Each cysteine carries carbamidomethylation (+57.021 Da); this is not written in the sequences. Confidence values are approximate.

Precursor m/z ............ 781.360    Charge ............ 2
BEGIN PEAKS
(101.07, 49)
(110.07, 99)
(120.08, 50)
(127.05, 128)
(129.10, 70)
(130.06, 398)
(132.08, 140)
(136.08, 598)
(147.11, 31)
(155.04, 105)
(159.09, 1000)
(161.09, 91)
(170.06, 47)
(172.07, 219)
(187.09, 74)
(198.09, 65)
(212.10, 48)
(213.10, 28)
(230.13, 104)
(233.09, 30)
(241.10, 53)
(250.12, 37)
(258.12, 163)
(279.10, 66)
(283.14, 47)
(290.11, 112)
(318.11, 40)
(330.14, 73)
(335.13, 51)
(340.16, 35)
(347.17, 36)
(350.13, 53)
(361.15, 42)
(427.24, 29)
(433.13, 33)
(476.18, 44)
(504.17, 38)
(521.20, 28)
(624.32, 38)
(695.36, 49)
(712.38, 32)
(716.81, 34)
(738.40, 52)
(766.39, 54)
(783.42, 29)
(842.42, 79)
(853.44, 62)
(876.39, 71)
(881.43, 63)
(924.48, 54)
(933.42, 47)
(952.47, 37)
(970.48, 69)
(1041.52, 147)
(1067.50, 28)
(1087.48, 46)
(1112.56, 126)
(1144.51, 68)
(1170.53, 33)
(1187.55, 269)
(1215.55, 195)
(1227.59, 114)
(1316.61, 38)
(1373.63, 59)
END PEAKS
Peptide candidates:
  GNYDAAQRGPGGAWAA, probability 99%
Modifications: none; Molecular formula: C67H96N22O22; Calculated monoisotopic mass: 1560.7070 Da; Matched intensity: 65%; Backbone bonds with an ion: 12 of 15; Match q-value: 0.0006
Peaks accounted for: 101.07 imm. Q; 136.08 imm. Y; 155.04 b2-NH3; 159.09 imm. W; 161.09 y2; 172.07 b2; 212.10 int. GPG; 230.13 int. AW-CO; 258.12 int. AW; 279.10 int. YD; 283.14 int. PGGA; 318.11 b3-NH3; 335.13 b3; 347.17 y3; 350.13 int. YDA; 427.24 int. AAQR; 433.13 b4-NH3; 504.17 b5-NH3; 521.20 b5; 842.42 y9; 876.39 b8; 933.42 b9; 970.48 y10; 1041.52 y11; 1087.48 b11; 1112.56 y12; 1144.51 b12; 1187.55 a13; 1215.55 b13; 1227.59 y13; 1373.63 y14-NH3

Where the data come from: The sample was prepared from Equus caballus. Sample details: material: synovial fluid; extract: ProteoMiner depleted. enzyme=trypsin. MS instrument: Q Exactive.